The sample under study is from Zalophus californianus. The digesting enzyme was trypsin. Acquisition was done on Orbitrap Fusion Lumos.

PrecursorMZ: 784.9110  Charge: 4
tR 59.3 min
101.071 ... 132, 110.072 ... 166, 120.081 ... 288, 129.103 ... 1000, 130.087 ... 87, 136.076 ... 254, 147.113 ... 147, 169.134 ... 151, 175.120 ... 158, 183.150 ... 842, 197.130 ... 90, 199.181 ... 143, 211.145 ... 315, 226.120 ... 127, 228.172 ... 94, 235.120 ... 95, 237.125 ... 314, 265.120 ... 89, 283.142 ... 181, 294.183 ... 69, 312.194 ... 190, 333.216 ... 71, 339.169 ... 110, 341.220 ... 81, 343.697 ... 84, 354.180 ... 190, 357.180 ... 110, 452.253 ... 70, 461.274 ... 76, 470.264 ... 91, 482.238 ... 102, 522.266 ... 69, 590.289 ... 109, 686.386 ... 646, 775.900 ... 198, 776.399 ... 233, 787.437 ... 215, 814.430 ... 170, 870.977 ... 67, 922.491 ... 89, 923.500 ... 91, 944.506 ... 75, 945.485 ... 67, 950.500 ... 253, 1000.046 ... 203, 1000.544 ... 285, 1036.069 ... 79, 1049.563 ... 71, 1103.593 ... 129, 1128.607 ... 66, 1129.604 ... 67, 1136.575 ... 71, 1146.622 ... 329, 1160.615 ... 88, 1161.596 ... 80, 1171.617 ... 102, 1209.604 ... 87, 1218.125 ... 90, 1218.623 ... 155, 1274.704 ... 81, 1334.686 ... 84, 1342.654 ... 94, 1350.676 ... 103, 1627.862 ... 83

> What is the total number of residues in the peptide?
27 residues in total.

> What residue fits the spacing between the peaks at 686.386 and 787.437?
Observed 101.051, residue mass 101.048, matched to threonine (T).

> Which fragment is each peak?
y1+ +K 147.113
y3+ +SV 333.216
y4+ +Q 461.274
y6+ +PQ 686.386
y6++ 343.697
y7+ +T 787.437
y8+ +Y 950.500
y9+ +V 1049.563
y10+ +P 1146.622
y11+ +K 1274.704
y14+ +HTD 1627.862
y14++ 814.430
y15++ +I 870.977
y16++ +F 944.506
y20++ 1160.615
y21++ +D 1218.125
b2+ +KV 228.172
b10+ 1136.575
y1-H2O+ 129.103
y1-NH3+ 130.087
y10-H2O+ 1128.607
y10-NH3+ 1129.604
y21-NH3++ 1209.604
b2-NH3+ 211.145
int. PIT-H2O 294.183
int. PIT 312.194
int. PQQ 354.180
int. HTDK 482.238
int. PITYD 590.289
imm(Q) 101.071
imm(H) 110.072
imm(F) 120.081
imm(Y) 136.076
y21++ iso1 1218.623

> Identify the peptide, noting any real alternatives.
KVPITYDN[Deamidated]GFLFIHTDKPVYTPQQSVK
P(correct): 85%
Other contenders: anything else, 15%

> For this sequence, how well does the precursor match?
From the calculated m/z, 784.9143, an error of -4.2 ppm follows.

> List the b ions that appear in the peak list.
b2 and b10.